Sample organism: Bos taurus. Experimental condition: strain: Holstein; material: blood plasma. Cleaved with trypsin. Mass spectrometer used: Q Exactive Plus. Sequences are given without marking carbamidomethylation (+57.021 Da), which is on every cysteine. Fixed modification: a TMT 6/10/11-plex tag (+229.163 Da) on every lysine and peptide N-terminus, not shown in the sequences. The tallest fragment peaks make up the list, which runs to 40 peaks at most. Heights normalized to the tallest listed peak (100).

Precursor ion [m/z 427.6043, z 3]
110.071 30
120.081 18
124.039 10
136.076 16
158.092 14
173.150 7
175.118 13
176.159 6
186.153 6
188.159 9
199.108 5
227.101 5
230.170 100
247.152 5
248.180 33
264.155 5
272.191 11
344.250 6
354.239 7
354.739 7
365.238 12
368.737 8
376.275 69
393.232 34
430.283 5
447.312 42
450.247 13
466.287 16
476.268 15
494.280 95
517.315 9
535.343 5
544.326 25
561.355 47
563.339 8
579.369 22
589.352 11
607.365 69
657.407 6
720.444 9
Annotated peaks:
- 376.275: y1+
- 447.312: y2+
- 561.355: y3+
- 393.232: b1+
- 494.280: b2+
- 607.365: b3+
- 720.444: b4+
- 430.283: y2-NH3+
- 544.326: y3-NH3+
- 657.407: y4-NH3+
- 476.268: b2-H2O+
- 589.352: b3-H2O+
- 365.238: a1+
- 466.287: a2+
- 579.369: a3+
- 136.076: imm(Y)
- 230.170: tag ion
Rank 1: YTLINAK - very strong
Mods: only the fixed ones
Monoisotopic mass: 1279.7906 Da
Precursor mass error: +0.4 ppm
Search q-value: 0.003
Protein's organism: Bos taurus
Specificity: one end was not made by the enzyme